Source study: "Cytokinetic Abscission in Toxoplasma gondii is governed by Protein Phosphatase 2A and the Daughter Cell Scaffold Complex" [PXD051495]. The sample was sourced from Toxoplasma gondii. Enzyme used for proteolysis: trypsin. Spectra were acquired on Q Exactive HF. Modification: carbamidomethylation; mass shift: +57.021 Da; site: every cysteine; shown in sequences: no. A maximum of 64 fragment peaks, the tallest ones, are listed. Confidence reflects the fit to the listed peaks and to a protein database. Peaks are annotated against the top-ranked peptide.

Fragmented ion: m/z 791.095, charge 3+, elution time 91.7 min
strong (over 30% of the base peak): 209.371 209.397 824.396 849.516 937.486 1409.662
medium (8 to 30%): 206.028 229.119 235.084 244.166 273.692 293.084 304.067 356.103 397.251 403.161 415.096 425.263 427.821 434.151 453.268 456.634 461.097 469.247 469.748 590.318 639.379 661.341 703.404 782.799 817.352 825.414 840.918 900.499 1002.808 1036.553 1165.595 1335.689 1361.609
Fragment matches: {"VE internal": 229.119, "b2-NH3": 235.084, "y3": 397.251, "y7^2": 425.263, "PILE internal": 453.268, "b8^2": 469.247, "y5": 639.379, "b6": 661.341, "b7": 824.396, "y7": 849.516, "b8": 937.486, "b9": 1036.553, "b10": 1165.595, "b12": 1409.662}
Best candidate: NHPQLAYLVEEDIPILEHLK
Probability: 90%
Modified residues: none
Share of listed intensity explained: 47%
Source protein: Nucleosome assembly protein (NAP), putative (TGME49_288630, A0A125YGQ7)
Measured neutral mass: 2370.263 Da
Residues the ladder does not order: N1-A6, E11-D12, P14-I15, L16-E17, H18-K20